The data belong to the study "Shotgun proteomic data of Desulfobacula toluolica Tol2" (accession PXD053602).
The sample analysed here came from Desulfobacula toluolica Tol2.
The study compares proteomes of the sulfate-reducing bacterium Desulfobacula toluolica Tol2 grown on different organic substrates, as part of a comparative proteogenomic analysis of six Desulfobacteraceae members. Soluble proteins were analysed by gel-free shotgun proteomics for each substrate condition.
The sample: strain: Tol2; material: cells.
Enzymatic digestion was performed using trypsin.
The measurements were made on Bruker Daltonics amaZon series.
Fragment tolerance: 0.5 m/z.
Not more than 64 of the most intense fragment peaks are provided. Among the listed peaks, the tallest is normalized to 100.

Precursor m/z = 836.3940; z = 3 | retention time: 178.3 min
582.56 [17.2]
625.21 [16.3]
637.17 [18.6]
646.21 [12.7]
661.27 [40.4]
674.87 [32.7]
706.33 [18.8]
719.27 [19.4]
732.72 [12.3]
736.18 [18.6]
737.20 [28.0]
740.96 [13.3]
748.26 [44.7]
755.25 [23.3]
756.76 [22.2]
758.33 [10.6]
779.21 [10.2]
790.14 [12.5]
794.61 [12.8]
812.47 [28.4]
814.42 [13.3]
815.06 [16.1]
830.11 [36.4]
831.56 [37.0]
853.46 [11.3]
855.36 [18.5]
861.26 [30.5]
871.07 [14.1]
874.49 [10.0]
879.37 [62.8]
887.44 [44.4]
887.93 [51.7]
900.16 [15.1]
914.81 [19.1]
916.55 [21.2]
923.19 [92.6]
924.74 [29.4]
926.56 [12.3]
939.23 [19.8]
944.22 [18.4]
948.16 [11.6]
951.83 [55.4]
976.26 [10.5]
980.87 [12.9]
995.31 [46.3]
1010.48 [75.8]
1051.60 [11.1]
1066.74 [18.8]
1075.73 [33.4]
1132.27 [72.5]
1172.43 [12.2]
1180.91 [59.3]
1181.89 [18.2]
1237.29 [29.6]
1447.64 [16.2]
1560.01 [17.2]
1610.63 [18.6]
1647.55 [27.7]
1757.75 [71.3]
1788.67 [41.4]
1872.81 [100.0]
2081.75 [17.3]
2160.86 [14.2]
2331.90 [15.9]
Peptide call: MDVTTLGPLNLTEEIMSNDEGVK picked at isotope +1 [85%]
Modified residues: none
Molecular formula: C105H176N26O40S2
Bond coverage: 8 of 22
Protein: Flavodoxin family protein (TOL2_C00400, K0NC66)
Position in protein: 111-133
Organism: Desulfobacula toluolica
Neutral mass: 2506.160 Da (M+1 peak)
Fragment annotation:
582.56 [17.2] [none]
625.21 [16.3] [none]
637.17 [18.6] [none]
646.21 [12.7] [none]
661.27 [40.4] [y6+ or b6+]
674.87 [32.7] [none]
706.33 [18.8] [none]
719.27 [19.4] [none]
732.72 [12.3] [y13++]
736.18 [18.6] [none]
737.20 [28.0] [none]
740.96 [13.3] [none]
748.26 [44.7] [y7+]
755.25 [23.3] [none]
756.76 [22.2] [none]
758.33 [10.6] [b14++]
779.21 [10.2] [none]
790.14 [12.5] [y14++]
794.61 [12.8] [none]
812.47 [28.4] [none]
814.42 [13.3] [b15++]
815.06 [16.1] [none]
830.11 [36.4] [parent-H2O+++]
831.56 [37.0] [none]
853.46 [11.3] [none]
855.36 [18.5] [none]
861.26 [30.5] [none]
871.07 [14.1] [b16-H2O++]
874.49 [10.0] [none]
879.37 [62.8] [y8+]
887.44 [44.4] [none]
887.93 [51.7] [none]
900.16 [15.1] [none]
914.81 [19.1] [none]
916.55 [21.2] [none]
923.19 [92.6] [y17++ or b17++]
924.74 [29.4] [none]
926.56 [12.3] [none]
939.23 [19.8] [none]
944.22 [18.4] [none]
948.16 [11.6] [none]
951.83 [55.4] [none]
976.26 [10.5] [none]
980.87 [12.9] [b18++]
995.31 [46.3] [none]
1010.48 [75.8] [none]
1051.60 [11.1] [none]
1066.74 [18.8] [none]
1075.73 [33.4] [none]
1132.27 [72.5] [none]
1172.43 [12.2] [none]
1180.91 [59.3] [b22++]
1181.89 [18.2] [none]
1237.29 [29.6] [none]
1447.64 [16.2] [y13-NH3+]
1560.01 [17.2] [none]
1610.63 [18.6] [none]
1647.55 [27.7] [none]
1757.75 [71.3] [none]
1788.67 [41.4] [y16+]
1872.81 [100.0] [none]
2081.75 [17.3] [none]
2160.86 [14.2] [none]
2331.90 [15.9] [none]